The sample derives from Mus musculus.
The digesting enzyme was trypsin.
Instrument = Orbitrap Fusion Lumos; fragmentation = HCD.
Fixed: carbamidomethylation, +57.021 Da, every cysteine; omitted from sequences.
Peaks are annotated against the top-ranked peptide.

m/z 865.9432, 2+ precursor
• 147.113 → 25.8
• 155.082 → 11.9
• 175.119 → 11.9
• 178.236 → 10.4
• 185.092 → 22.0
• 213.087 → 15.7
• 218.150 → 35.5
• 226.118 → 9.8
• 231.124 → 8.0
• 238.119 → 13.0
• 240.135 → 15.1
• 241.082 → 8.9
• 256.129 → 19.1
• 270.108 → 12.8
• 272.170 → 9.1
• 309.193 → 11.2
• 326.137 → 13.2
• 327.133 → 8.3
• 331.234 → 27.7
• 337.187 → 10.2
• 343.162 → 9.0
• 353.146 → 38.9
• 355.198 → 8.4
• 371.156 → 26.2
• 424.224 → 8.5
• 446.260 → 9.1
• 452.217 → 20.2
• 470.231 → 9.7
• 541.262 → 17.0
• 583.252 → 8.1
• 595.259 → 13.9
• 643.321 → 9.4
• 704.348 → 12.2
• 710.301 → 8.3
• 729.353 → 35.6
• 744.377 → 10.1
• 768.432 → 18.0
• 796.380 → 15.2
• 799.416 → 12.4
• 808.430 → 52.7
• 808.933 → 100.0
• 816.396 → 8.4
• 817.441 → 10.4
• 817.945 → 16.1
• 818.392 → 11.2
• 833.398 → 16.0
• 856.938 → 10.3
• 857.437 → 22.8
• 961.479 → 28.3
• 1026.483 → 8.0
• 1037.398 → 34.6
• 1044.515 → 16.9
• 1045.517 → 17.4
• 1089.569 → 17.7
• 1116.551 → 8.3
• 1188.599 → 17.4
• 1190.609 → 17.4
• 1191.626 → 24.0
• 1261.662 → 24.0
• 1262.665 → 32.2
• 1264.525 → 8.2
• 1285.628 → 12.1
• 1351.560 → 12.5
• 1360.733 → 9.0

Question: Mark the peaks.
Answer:
147.113	y1 +K
218.150	y2 +A
331.234	y3 +L
446.260	y4 +D
704.348	y6 +EE
961.479	y8 +KE
1089.569	y9 +K
1261.662	y11 +AT
1360.733	y12 +V
808.430	y15²⁺ +PGT
213.087	b2 +DP
270.108	b3 +G
371.156	b4 +T
541.262	b6 +VA
1285.628	b12
643.321	b12²⁺
353.146	b4-H2O
452.217	b5-H2O
185.092	a2
343.162	a4
856.938	precursor-H2O²⁺
857.437	precursor-NH3²⁺
155.082	PG internal
238.119	PGT-H2O internal
256.129	PGT internal
355.198	PGTV internal
808.933	y15²⁺ M+1
1262.665	y11 M+1

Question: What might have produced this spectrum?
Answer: DPGTVATKKEEEDLAK (confident)

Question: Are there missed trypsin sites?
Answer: Yes; the enzyme missed 2, after K8 and K9.

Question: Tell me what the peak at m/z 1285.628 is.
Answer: The peak at m/z 1285.628 is assigned to b12, which represents the first 12 residues (DPGTVATKKEEE), charge 1+.

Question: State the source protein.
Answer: Signal transducing adapter molecule 1 (Stam, P70297), residues 163 to 178.